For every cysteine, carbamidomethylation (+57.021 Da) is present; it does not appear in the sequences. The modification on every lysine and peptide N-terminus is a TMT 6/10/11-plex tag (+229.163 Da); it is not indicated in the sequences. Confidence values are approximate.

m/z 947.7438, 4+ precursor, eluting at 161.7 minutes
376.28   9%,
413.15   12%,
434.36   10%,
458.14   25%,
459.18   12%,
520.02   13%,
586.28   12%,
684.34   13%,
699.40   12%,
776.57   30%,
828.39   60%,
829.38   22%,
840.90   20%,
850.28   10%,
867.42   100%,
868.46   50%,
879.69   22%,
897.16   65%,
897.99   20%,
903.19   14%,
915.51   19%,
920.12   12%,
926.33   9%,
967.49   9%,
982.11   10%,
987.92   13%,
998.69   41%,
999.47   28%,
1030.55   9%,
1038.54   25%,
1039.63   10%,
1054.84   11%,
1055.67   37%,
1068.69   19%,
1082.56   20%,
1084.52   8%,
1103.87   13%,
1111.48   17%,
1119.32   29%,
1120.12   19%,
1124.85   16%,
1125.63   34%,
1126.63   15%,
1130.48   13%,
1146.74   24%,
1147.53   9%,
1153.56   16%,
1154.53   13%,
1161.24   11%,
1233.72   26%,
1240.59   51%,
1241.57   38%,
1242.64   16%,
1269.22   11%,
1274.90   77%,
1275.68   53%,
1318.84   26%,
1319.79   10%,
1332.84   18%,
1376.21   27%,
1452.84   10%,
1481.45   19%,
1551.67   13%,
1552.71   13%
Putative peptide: TAGPQGSPLSDPDVQITGNNIMLVASQPALQGPER, fairly confident, 90%
Calculated mass: 3786.9413 Da
Bonds covered: 14 of 34
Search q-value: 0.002
Precursor neutral mass: 3786.946 Da
Order taken from the database: T1-Q5, G6-S7, P8-L9, P12-V14, Q15-I16, T17-I21, M22-V24, S26-Q27, P28-A29, G32-R35
Fragment ions: y(8)++ (434.36), y(4) (458.14), y(5) (586.28), b(5) (684.34), y(6) (699.40), b(14)++ (776.57), b(7) (828.39), b(7) 13C (829.38), y(8) (867.42), y(8) 13C (868.46), b(16)++ (897.16), y(19)++ (998.69), b(9) (1038.54), b(9) 13C (1039.63), y(10) (1082.56), y(21)++ (1119.32), b(10) (1125.63), b(10) 13C (1126.63), b(21)++ (1146.74), y(11) (1153.56), y(11) 13C (1154.53), b(11) (1240.59), b(11) 13C (1241.57), y(24)++ (1274.90), b(14) (1551.67)

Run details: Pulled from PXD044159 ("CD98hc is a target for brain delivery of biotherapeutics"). The origin of the sample is Homo sapiens. The peptides result from digestion with trypsin. Instrument: Orbitrap Fusion, CID. Fragment masses are of low resolution, good to about 0.5 m/z.